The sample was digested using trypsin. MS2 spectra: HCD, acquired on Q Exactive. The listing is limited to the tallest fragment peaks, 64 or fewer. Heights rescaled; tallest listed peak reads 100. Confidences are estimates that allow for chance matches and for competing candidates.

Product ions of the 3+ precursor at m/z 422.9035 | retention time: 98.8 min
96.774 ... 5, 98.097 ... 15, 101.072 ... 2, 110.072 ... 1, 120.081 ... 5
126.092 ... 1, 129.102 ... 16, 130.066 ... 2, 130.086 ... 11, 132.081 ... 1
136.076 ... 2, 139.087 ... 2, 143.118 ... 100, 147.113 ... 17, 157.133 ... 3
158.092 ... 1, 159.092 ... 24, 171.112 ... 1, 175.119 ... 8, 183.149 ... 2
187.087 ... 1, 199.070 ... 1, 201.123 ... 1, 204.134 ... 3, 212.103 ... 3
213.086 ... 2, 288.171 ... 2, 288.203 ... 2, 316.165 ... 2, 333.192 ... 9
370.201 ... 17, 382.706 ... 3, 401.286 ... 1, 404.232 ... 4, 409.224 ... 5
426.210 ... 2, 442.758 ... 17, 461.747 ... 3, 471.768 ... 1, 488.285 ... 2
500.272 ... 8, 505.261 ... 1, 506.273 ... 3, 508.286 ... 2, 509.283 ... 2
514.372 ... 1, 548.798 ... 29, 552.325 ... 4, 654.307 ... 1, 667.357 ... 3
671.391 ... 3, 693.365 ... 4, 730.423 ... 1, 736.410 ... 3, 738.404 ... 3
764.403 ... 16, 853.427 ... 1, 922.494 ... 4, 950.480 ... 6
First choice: (cam)-LPDGRPAVAWK (highly likely, 90%)
Modified residues: carbamidomethylation on the N-terminus; Theoretical neutral mass: 1265.6881 Da; Precursor error: +0.5 ppm; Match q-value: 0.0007; Neutral mass: 1265.689 Da; Residues the ladder does not order: G4-R5
Peak labels: 129.102: y1-H2O+; 130.086: y1-NH3+; 143.118: a1+; 147.113: y1+; 159.092: immonium W; 171.112: b1+; 213.086: int. PD; 316.165: y2-NH3+; 333.192: y2+; 382.706: b7++; 404.232: y3+; 426.210: int. PDGR; 442.758: y8++; 500.272: y9++; 548.798: y10++; 671.391: y6+; 693.365: b6+; 736.410: a7+; 764.403: b7+